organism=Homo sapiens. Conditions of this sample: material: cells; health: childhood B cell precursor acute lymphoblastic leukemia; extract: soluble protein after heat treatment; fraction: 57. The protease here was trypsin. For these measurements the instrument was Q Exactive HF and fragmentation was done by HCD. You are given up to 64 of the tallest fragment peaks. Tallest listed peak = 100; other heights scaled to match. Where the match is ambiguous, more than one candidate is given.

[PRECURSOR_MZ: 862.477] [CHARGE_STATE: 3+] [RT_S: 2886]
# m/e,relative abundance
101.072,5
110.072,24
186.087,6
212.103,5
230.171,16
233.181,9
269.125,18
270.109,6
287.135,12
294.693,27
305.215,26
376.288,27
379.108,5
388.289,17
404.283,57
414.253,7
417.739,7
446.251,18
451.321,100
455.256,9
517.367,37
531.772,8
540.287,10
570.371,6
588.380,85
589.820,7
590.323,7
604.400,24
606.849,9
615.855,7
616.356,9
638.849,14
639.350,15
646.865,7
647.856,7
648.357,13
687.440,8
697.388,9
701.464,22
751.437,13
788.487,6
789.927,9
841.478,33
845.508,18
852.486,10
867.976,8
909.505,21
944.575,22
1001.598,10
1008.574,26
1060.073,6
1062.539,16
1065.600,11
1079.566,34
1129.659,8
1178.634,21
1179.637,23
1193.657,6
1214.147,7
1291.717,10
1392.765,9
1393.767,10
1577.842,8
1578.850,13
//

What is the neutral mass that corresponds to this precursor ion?
With 1.00728 as the proton mass, (m/z − 1.00728) × 3 = 2584.409 Da.

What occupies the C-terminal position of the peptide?
Lysine, i.e. K.

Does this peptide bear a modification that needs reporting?
Yes. The peptide carries the following: a TMTpro tag on the N-terminus, oxidation on M4, dioxidation on W13, carbamidomethylation on C14 and a TMTpro tag on K17.

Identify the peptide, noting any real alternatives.
[TMTpro]-VLSM[Oxidation]TGVGQTLVW[Dioxidation]C[Carbamidomethyl]LHK[TMTpro]
How sure: 0.90

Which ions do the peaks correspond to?
* 451.32 = y(1)
* 588.38 = y(2)
* 294.69 = y(2)(2+)
* 701.46 = y(3)
* 1079.57 = y(5)
* 540.29 = y(5)(2+)
* 1178.63 = y(6)
* 589.82 = y(6)(2+)
* 1291.72 = y(7)
* 1392.77 = y(8)
* 1577.84 = y(10)
* 404.28 = b(1)
* 517.37 = b(2)
* 604.40 = b(3)
* 751.44 = b(4)
* 852.49 = b(5)
* 909.51 = b(6)
* 1008.57 = b(7)
* 1065.60 = b(8)
* 1193.66 = b(9)
* 570.37 = y(2)-H2O
* 1062.54 = y(5)-NH3
* 531.77 = y(5)-NH3(2+)
* 687.44 = b(4)-CH4SO
* 788.49 = b(5)-CH4SO
* 845.51 = b(6)-CH4SO
* 944.58 = b(7)-CH4SO
* 1001.60 = b(8)-CH4SO
* 1129.66 = b(9)-CH4SO
* 376.29 = a(1)
* 186.09 = int(GQ)
* 269.13 = int(GQT-H2O)
* 287.14 = int(GQT)
* 379.11 = int(W[Dioxidation]C[Carbamidomethyl])
* 101.07 = imm(Q)
* 110.07 = imm(H)
* 305.22 = cleaved tag
* 590.32 = y(6)(2+)+i
* 1179.64 = y(6)+i
* 1393.77 = y(8)+i
* 1578.85 = y(10)+i